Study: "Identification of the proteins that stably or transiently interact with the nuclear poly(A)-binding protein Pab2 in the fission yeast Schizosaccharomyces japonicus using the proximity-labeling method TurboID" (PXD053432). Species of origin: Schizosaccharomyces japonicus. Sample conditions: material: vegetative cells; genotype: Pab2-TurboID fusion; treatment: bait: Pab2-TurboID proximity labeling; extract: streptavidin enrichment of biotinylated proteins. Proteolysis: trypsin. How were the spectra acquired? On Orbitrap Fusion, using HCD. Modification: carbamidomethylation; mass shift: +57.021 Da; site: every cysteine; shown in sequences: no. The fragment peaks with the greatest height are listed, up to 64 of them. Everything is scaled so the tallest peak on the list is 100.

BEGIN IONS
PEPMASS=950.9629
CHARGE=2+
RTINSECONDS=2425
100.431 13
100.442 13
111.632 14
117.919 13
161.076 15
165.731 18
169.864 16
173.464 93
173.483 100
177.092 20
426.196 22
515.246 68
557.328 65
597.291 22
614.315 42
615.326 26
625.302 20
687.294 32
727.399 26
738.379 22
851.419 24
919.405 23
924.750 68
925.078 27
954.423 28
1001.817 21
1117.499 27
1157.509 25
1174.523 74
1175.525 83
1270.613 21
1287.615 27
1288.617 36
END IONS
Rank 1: NDTLAVIGYGSQGHGQGLN - 0.90
PTMs: none
Theoretical neutral mass: 1899.9075 Da
Intensity explained: 41%
Bond coverage: 5 of 18
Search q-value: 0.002
Termini: one end was not made by the enzyme
Peak identities:
- y12 isotope, 1175.525
- y12, 1174.523
- b5, 515.246
- b6, 614.315
- y13 isotope, 1288.617
- y13, 1287.615
- y11, 1117.499
- b7, 727.399
- y12-NH3, 1157.509
- b6-NH3, 597.291
- b4-H2O, 426.196
- y6, 625.302